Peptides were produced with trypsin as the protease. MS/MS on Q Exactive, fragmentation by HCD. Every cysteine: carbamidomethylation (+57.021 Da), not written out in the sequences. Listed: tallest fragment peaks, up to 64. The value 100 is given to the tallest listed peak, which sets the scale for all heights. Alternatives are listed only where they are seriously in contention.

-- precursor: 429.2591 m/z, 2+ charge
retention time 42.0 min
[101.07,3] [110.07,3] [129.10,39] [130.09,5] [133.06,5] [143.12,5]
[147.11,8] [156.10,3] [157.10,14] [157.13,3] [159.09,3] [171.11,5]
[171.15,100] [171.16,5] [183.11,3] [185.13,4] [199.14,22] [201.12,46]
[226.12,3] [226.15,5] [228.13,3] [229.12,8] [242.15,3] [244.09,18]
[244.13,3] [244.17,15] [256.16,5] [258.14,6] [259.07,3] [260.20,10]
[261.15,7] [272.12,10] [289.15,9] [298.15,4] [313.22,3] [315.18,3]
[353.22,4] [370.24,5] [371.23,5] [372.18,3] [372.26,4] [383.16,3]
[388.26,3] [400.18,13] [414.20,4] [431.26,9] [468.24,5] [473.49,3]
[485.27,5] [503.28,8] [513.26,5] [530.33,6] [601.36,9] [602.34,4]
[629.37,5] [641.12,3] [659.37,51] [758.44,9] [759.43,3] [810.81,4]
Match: VVGVDQIK
Probability correct: 99%
Modified residues: none; Formula: C38H68N10O12; Calculated mass: 856.5018 Da; Error: +2.1 ppm; Share of listed intensity explained: 60%; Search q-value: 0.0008; Observed mass: 856.504 Da; Order taken from the database: none
Peaks accounted for:
101.07 → imm(Q)
129.10 → y1-H2O
130.09 → y1-NH3
147.11 → y1
157.10 → VG internal
171.15 → a2
199.14 → b2
242.15 → QI internal
244.09 → DQ internal
256.16 → b3
260.20 → y2
272.12 → GVD internal
370.24 → y3-H2O
371.23 → y3-NH3
388.26 → y3
400.18 → GVDQ internal
485.27 → y4-H2O
503.28 → y4
602.34 → y5
659.37 → y6
758.44 → y7